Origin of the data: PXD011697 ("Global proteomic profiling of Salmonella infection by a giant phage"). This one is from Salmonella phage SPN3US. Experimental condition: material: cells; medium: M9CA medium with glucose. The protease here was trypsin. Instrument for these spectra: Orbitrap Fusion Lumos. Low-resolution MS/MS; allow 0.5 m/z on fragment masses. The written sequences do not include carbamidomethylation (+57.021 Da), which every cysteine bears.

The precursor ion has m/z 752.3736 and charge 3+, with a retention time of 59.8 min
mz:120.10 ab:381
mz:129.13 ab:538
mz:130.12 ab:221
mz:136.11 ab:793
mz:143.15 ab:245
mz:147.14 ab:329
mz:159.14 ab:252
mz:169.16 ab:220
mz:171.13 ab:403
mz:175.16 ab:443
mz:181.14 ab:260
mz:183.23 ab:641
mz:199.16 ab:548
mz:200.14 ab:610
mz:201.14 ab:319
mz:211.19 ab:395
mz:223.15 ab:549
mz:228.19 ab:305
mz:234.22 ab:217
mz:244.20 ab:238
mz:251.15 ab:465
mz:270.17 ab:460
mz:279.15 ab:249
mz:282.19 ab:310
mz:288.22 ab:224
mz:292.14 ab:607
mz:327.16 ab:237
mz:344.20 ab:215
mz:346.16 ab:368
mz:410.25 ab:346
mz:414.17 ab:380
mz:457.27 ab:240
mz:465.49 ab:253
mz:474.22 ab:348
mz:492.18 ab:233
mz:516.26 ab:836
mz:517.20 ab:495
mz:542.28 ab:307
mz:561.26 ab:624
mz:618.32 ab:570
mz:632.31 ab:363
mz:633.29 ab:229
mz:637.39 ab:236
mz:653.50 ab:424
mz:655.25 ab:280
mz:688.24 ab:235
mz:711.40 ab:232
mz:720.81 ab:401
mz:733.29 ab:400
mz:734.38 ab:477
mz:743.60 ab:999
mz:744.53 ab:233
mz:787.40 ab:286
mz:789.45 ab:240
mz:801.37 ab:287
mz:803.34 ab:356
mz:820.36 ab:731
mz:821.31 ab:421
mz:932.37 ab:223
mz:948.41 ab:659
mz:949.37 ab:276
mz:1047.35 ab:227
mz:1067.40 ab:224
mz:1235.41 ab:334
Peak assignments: 136.11 = immonium Y, 175.16 = y1, 223.15 = a2, 251.15 = b2, 346.16 = y3, 414.17 = b3, 457.27 = y4-NH3, 474.22 = y4, 542.28 = b4, 561.26 = y5, 632.31 = y6, 655.25 = b5, 733.29 = y7, 734.38 = b6-H2O, 801.37 = y16 2+, 803.34 = b15-H2O 2+ or y8-NH3, 820.36 = y8, 821.31 = y8 M+1, 948.41 = y9, 949.37 = y9 M+1
Best match: SYYQLPIAQSGVQSTASQGNR
Estimated confidence: 99%
Close rivals: -
Molecular formula: C96H151N29O34
Theoretical neutral mass: 2254.0978 Da
Intensity explained: 36%
Cleavages seen: 12 of 20
Observed mass: 2254.099 Da
Stretches of unproven order: S1-Y2, P6-V12, G19-N20